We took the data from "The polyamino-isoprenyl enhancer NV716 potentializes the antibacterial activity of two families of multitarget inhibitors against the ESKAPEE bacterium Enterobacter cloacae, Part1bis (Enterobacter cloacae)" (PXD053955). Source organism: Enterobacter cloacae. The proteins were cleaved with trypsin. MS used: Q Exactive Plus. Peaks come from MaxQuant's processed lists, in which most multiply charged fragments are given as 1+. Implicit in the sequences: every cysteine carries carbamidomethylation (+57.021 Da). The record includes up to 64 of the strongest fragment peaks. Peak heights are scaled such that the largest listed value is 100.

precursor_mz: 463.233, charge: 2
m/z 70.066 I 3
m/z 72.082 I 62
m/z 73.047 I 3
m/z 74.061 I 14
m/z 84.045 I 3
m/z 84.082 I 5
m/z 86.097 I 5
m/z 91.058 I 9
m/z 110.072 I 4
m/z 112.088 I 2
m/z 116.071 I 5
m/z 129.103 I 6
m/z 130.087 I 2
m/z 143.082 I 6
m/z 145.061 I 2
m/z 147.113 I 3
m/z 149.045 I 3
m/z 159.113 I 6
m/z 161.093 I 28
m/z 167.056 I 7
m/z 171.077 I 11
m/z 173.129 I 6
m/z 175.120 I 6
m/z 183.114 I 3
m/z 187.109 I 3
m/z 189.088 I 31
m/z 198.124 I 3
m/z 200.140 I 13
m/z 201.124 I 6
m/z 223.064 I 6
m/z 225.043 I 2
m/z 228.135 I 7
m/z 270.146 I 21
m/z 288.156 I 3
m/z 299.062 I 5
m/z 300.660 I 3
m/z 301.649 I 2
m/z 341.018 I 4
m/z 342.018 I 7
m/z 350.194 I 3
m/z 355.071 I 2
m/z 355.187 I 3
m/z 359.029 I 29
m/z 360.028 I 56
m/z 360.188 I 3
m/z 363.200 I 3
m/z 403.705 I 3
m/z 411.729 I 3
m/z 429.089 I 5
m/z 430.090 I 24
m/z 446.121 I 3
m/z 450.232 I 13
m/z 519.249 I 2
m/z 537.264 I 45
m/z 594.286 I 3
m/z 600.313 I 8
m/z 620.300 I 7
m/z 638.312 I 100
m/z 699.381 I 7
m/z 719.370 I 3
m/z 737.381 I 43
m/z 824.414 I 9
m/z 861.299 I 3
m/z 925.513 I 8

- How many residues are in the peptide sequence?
  It has 9 residues.

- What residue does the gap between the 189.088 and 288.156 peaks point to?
  The match is valine (V): gap 99.068, residue mass 99.068.

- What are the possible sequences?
  TSVTSSTSR
Probability: 99%

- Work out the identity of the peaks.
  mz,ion
638.312,y6
72.082,imm(V)
537.264,y5
737.381,y7
189.088,b2
161.093,a2
270.146,b3-18
74.061,a1
450.232,y4
171.077,b2-18
824.414,y8
620.300,y6-18
175.120,y1
159.113,SV-28 internal
201.124,VT internal
173.129,VT-28 internal
363.200,y3
403.705,y8-18(2+)
187.109,SV internal
360.188,y7-18(2+)
719.370,y7-18
183.114,VT-18 internal
288.156,b3
519.249,y5-18
112.088,imm(R-17)

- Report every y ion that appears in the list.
  y1, y3, y4, y5, y6, y7 and y8.

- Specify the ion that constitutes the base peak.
  What appears at m/z 638.312 is y6, namely the last 6 residues (TSSTSR), charge 1+.

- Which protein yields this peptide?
  Orotidine 5'-phosphate decarboxylase (pyrF, A0A157BHI2), residues 33 to 41.